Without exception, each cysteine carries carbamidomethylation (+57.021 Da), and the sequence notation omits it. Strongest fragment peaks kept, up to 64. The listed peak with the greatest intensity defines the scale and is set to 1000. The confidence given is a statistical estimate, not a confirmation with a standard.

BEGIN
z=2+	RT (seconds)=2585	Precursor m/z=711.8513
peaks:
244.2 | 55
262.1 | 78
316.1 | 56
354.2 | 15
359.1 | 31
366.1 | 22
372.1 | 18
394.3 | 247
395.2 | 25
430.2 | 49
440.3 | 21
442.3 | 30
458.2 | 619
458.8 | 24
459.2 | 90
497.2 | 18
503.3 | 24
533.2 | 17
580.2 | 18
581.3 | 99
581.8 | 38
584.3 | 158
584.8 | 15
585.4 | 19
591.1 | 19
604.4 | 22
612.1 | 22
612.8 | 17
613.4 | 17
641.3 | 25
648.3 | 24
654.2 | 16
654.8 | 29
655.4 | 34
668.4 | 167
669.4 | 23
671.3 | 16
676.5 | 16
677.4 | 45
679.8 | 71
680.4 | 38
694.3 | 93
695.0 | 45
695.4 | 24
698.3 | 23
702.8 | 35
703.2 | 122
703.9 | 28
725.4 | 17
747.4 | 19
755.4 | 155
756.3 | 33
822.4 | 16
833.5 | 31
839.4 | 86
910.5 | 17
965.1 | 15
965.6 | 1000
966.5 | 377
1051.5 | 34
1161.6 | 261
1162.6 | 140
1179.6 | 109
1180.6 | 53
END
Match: GGM[+15.9949]PVPIGNPDQPK
Estimated probability: 0.99
Next best: nothing close
PTMs: oxidation on M3
Molecular formula: C61H99N17O20S
Matched intensity: 71%
Bond coverage: 9 of 13
Neutral mass: 1421.688 Da
Residues whose order the peaks leave open: P6-I7, P10-D11, P13-K14
Peak assignments: 244.2 = y2; 262.1 = b3; 359.1 = b4; 430.2 = a5; 440.3 = b5-H2O; 458.2 = b5; 581.3 = y11++; 584.3 = y5; 654.8 = y12++; 668.4 = b7; 669.4 = b7 isotope; 680.4 = y6-H2O; 698.3 = y6; 725.4 = b8; 755.4 = y7; 756.3 = y7 isotope; 839.4 = b9; 965.6 = y9; 966.5 = y9 isotope; 1051.5 = b11; 1161.6 = y11; 1162.6 = y11 isotope; 1179.6 = b12; 1180.6 = b12 isotope

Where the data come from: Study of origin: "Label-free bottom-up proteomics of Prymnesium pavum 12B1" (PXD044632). The biological material was derived from Prymnesium parvum. Recorded for this sample: strain: 12B1; material: lyophilized cell pellet; extract: tryptic peptides (urea/SDS lysate). Digestion: trypsin. The instrument was Orbitrap Fusion, and the fragmentation method was CID. Fragment m/z values are accurate only to about 0.5.